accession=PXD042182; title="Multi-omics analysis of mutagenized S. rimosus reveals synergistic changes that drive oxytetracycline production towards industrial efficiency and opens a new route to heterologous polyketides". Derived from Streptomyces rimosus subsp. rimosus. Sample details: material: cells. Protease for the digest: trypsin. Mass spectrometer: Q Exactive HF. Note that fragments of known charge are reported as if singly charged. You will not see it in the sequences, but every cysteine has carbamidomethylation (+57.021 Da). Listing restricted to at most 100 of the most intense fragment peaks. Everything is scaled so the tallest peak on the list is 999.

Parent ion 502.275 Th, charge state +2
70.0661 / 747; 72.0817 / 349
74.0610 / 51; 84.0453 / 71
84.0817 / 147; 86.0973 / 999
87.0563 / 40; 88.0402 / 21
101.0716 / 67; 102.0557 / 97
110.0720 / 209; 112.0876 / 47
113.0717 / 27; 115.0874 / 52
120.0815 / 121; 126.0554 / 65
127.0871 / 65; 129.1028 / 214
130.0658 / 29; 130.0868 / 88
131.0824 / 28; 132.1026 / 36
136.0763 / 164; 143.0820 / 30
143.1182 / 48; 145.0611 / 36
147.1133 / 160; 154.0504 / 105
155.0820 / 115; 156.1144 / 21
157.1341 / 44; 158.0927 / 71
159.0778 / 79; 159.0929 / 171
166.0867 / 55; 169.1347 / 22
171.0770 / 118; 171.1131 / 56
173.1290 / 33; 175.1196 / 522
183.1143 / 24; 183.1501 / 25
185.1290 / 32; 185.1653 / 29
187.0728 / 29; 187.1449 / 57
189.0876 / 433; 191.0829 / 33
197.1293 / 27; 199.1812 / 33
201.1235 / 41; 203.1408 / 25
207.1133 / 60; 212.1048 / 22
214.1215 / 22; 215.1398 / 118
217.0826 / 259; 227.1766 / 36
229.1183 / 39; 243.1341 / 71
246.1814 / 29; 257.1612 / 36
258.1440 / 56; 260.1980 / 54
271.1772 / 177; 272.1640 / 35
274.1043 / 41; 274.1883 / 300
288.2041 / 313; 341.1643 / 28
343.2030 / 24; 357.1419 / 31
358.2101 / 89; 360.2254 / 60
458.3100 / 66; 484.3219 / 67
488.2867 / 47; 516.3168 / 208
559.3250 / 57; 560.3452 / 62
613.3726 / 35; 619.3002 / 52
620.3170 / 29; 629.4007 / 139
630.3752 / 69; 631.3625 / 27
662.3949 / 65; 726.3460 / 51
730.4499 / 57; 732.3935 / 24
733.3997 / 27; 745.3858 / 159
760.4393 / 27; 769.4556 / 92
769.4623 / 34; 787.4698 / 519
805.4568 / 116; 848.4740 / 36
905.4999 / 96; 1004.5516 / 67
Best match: SEGTLLEVR
Confidence: almost certain
Monoisotopic mass: 1002.5346 Da
Cleavages seen: 6 of 8
Organism: Streptomyces rimosus
Peak identities:
| m/z | ion |
|---|---|
| 175.1196 | y1 |
| 274.1883 | y2 |
| 516.3168 | y4 |
| 629.4007 | y5 |
| 730.4499 | y6 |
| 787.4698 | y7 |
| 217.0826 | b2 |
| 274.1043 | b3 |
| 158.0927 | y1-NH3 |
| 257.1612 | y2-NH3 |
| 769.4556 | y7-H2O |
| 357.1419 | b4-H2O |
| 189.0876 | a2 |
| 272.1640 | int. GTL |
| 72.0817 | imm V |
| 74.0610 | imm T |
| 84.0453 | imm E-H2O |
| 86.0973 | imm L/I |
| 102.0557 | imm E |
| 112.0876 | imm R-NH3 |